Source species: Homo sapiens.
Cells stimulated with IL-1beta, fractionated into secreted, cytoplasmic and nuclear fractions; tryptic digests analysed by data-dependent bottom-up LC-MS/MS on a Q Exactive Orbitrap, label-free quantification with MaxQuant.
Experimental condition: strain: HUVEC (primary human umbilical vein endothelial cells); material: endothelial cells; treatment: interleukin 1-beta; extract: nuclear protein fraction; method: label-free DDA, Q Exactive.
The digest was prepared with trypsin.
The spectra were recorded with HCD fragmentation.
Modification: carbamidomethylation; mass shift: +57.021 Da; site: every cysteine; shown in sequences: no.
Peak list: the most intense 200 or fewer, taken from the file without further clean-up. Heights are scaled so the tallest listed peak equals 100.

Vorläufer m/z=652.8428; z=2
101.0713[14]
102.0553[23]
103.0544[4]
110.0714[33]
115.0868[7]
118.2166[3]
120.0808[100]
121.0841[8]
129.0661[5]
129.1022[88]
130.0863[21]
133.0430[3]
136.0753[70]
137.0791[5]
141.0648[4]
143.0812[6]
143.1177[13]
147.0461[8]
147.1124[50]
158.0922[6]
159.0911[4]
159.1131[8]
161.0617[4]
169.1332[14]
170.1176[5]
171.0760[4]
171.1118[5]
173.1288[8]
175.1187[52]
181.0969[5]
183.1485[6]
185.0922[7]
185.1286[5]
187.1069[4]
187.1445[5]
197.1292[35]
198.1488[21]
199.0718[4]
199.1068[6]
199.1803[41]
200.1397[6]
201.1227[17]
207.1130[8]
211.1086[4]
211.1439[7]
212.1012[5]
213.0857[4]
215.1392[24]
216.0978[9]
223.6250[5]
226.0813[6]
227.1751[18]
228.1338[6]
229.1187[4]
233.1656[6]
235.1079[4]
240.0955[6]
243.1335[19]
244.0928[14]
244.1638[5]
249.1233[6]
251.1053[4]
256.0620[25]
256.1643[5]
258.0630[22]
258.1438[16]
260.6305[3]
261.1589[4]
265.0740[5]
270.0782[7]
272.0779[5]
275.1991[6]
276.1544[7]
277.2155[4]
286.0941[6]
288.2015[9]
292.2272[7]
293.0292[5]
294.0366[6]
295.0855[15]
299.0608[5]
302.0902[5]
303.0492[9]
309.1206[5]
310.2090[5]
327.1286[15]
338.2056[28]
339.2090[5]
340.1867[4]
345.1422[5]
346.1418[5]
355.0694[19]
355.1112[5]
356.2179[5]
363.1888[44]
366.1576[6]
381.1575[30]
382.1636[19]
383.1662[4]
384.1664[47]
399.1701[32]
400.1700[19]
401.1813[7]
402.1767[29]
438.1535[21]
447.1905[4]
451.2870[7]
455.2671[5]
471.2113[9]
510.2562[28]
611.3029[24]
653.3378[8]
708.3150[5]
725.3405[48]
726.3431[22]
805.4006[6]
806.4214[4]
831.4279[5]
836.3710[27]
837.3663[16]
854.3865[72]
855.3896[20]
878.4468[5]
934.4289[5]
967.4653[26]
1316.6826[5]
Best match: (pyro)-QILLENTFSEK
Chance of being right: 0.99
Explained intensity: 42% | Backbone bonds with an ion: 8 of 10 | Species: Homo sapiens | Observed mass: 1303.671 Da
Labelled peaks:
| m/z | ion |
|---|---|
| 147.1124 | y1 |
| 276.1544 | y2 |
| 363.1888 | y3 |
| 510.2562 | y4 |
| 611.3029 | y5 |
| 725.3405 | y6 |
| 854.3865 | y7 |
| 967.4653 | y8 |
| 338.2056 | b3 |
| 451.2870 | b4 |
| 129.1022 | y1-18 |
| 130.0863 | y1-17 |
| 258.1438 | y2-18 |
| 708.3150 | y6-17 |
| 836.3710 | y7-18 |
| 207.1130 | b2-18 |
| 197.1292 | a2 |
| 310.2090 | a3 |
| 327.1286 | internal ENT-18 |
| 345.1422 | internal ENT |
| 356.2179 | internal LLE |
| 101.0713 | Imm-Q |
| 102.0553 | Imm-E |
| 120.0808 | Imm-F |
| 121.0841 | Imm-F isotope |
| 339.2090 | b3 isotope |
| 726.3431 | y6 isotope |
| 855.3896 | y7 isotope |